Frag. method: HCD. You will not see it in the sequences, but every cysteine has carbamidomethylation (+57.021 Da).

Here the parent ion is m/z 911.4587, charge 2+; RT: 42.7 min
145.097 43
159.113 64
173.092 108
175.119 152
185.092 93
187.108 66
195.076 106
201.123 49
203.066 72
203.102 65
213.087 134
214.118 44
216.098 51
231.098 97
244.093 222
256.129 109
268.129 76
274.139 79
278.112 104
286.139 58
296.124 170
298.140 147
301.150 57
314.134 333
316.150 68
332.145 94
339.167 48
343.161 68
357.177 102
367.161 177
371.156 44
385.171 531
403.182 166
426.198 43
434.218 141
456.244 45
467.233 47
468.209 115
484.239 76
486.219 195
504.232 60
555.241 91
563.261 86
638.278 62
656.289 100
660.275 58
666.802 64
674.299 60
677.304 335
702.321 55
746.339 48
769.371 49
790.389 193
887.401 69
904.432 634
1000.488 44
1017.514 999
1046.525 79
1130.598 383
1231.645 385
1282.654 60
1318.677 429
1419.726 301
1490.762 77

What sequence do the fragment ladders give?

The precursor, m/z 911.4587 with charge state 2+, has neutral mass 1820.903 Da.

Take water plus a proton (19.018) as the start and read the y series from the C-terminus:
y1 175.119: +156.101 = R
y3 434.218: +259.099 = a gap that fits C(+57.02) + V, or M + Q (order open)
y4 563.261: +129.043 = E
y5 677.304: +114.043 = N
y6 790.389: +113.085 = L/I
y7 904.432: +114.043 = N
y8 1017.514: +113.082 = L/I
y9 1130.598: +113.084 = L/I
y10 1231.645: +101.047 = T
y11 1318.677: +87.032 = S
y12 1419.726: +101.049 = T
y13 1490.762: +71.036 = A
MH+ - last y ion: 331.15 = unidentified residues

The b series is read from the N-terminus and starts from a proton (1.007):
b2 231.098: +230.091 = a gap that fits E + T, or M + V (order open)
b3 332.145: +101.047 = T
b4 403.182: +71.037 = A
b5 504.232: +101.050 = T

Together the steps give <gap 230.091>TATSTLLNLNE<gap 259.099>R, with each open stretch written as its mass. L stands for leucine or isoleucine, which have the same mass.

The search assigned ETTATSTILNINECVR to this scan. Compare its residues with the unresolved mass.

230.091 = ET (calculated 230.090)
259.099 = C(cam)V (calculated 259.099)
Peptide mass: 1820.894 Da (calculated).

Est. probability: 99%
Peak labels:
| m/z | ion |
|---|---|
| 1017.51 | y8 |
| 904.43 | y7 |
| 385.17 | b4-H2O |
| 1318.68 | y11 |
| 1231.65 | y10 |
| 1130.60 | y9 |
| 677.30 | y5 |
| 314.13 | b3-H2O |
| 1419.73 | y12 |
| 244.09 | int. NE |
| 486.22 | b5-H2O |
| 790.39 | y6 |
| 403.18 | b4 |
| 175.12 | y1 |
| 434.22 | y3 |
| 213.09 | b2-H2O |
| 256.13 | int. TTA-H2O |
| 173.09 | int. TA |
| 357.18 | int. INE |
| 231.10 | b2 |
| 332.15 | b3 |
| 563.26 | y4 |
| 274.14 | int. TTA |
| 1490.76 | y13 |
| 887.40 | y7-NH3 |
| 203.10 | a2 |
| 504.23 | b5 |
| 674.30 | b7-H2O |
| 660.28 | y5-NH3 |
| 216.10 | int. NE-CO |
| 339.17 | int. INE-H2O |
| 1000.49 | y8-NH3 |
| 145.10 | int. TA-CO |